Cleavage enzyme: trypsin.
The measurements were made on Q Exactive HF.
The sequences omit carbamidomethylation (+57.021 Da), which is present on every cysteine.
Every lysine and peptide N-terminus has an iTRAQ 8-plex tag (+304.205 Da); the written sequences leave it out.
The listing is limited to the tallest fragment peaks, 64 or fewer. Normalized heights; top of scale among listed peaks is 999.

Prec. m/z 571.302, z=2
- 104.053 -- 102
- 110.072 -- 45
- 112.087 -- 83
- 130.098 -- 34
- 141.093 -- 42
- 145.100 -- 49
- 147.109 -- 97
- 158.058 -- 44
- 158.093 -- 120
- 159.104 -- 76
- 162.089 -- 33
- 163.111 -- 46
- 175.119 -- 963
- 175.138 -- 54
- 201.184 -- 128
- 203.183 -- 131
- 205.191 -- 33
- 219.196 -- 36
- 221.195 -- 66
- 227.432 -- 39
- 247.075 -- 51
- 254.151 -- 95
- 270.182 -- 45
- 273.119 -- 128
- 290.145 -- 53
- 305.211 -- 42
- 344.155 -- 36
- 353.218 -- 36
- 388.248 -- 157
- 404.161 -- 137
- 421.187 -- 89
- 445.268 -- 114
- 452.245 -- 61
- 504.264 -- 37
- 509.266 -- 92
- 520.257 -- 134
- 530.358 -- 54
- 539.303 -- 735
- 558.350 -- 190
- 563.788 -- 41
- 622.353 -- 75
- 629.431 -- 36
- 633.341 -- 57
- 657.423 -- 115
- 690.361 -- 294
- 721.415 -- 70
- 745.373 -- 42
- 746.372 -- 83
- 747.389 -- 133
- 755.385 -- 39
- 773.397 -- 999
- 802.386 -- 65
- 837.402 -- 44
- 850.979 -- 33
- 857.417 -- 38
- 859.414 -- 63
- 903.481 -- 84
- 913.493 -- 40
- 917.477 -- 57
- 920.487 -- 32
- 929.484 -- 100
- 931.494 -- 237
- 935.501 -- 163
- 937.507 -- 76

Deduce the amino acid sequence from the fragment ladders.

The precursor at m/z 571.302 with charge 2+ has a neutral mass of 1140.589 Da.

y series | from C-terminus | start H2O + H+ (19.018):
y1 175.119: +156.101 = R
y2 290.145: +115.026 = D
y3 421.187: +131.042 = M
y4 520.257: +99.070 = V
y5 633.341: +113.084 = L/I
y6 690.361: +57.020 = G
Subtract the last y ion from the whole peptide (MH+): 451.24 = M(+15.99) with the terminal +304.21

The b series goes from the N-terminus, and its starting value is a proton (1.007):
b1 452.245: +451.238 = M(+15.99) with the terminal +304.21
b2 509.266: +57.021 = G
b3 622.353: +113.087 = L/I
b4 721.415: +99.062 = V
End of the b ladder to MH+ - H2O: 402.17 = a stretch of undetermined residues

The matched peptide reads M(+15.99)GLVMDR and has a calculated mass of 1140.594 Da. The steps do not tell L from I, so the letters chosen there are not shown by the ladders.

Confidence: confident
Assignments:
175.119 → y(1)
290.145 → y(2)
421.187 → y(3)
520.257 → y(4)
633.341 → y(5)
690.361 → y(6)
452.245 → b(1)
509.266 → b(2)
622.353 → b(3)
721.415 → b(4)
158.093 → y(1)-17
273.119 → y(2)-17
404.161 → y(3)-17
445.268 → b(2)-64
657.423 → b(4)-64
539.303 → precursor-64(2+)
270.182 → internal GLV
104.053 → Imm-M
112.087 → Imm-R-17
305.211 → whole tag